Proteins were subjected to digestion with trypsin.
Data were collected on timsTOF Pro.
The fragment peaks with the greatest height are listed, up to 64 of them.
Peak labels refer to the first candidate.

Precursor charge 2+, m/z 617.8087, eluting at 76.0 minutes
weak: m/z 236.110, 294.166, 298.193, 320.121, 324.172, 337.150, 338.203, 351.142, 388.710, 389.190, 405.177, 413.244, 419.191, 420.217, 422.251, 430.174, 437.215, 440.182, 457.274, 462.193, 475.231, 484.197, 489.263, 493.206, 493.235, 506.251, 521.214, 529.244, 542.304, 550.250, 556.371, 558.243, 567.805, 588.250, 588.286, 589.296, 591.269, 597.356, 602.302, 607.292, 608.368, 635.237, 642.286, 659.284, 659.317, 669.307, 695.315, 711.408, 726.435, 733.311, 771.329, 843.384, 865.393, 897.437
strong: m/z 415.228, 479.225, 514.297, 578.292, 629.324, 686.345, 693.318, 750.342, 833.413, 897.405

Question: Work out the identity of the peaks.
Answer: 479.225 is y4, 578.292 is y5, 693.318 is y6, 750.342 is y7, 897.405 is y8, 338.203 is b3, 405.177 is y3-NH3, 415.228 is y4-CH4SO, 462.193 is y4-NH3, 514.297 is y5-CH4SO, 629.324 is y6-CH4SO, 686.345 is y7-CH4SO, 733.311 is y7-NH3, 833.413 is y8-CH4SO, 320.121 is int(FGD), 419.191 is int(FGDV)

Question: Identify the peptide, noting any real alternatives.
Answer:
* (-17.03)-QLLFGDVGQM(+15.99)K - 0.99

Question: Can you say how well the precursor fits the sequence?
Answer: Error -2.8 ppm vs. calculated m/z 617.8105.

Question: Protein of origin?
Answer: Fibrinogen alpha chain (fga, A0A6P6JKQ0, Carassius auratus), residues 244 to 254; it is shared, with other genes numbering 7.

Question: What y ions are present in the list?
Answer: y4, y5, y6, y7 and y8.